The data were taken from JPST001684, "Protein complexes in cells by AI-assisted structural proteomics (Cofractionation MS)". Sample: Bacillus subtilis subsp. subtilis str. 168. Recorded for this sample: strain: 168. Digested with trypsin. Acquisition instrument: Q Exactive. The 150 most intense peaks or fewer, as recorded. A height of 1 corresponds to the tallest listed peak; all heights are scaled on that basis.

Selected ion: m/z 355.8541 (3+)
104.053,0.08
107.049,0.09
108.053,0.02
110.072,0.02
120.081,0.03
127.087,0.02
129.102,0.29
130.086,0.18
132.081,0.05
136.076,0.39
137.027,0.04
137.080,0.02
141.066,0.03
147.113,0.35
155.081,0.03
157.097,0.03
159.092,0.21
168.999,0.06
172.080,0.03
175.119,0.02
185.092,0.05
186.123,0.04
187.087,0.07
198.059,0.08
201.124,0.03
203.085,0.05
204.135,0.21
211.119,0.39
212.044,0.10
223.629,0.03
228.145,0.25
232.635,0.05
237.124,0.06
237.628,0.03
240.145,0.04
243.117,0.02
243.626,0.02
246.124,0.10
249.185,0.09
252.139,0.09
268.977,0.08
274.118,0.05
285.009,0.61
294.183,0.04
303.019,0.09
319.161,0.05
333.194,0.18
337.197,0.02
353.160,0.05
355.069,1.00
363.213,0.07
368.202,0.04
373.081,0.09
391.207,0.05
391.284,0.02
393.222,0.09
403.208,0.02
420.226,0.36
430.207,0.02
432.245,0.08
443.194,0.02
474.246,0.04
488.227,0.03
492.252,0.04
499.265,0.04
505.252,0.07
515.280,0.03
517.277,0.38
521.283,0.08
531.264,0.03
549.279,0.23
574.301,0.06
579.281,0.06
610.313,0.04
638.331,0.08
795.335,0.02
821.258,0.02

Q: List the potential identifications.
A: ARYTGPSWK [almost certain, 99%]

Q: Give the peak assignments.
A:
mz,ion
211.119,b2-NH3
136.076,immonium Y
517.277,y4
420.226,y3
147.113,y1
129.102,y1-H2O
228.145,b2
549.279,b5
159.092,immonium W
333.194,y2
130.086,y1-NH3
246.124,SW-CO internal
521.283,a5
363.213,a3
574.301,y5
185.092,PS internal
274.118,SW internal
391.207,b3
492.252,b4
474.246,b4-H2O
499.265,y4-H2O
531.264,b5-H2O
157.097,PS-CO internal
155.081,GP internal
127.087,GP-CO internal
137.080,immonium Y M+1

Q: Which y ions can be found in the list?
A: y1, y2, y3, y4 and y5.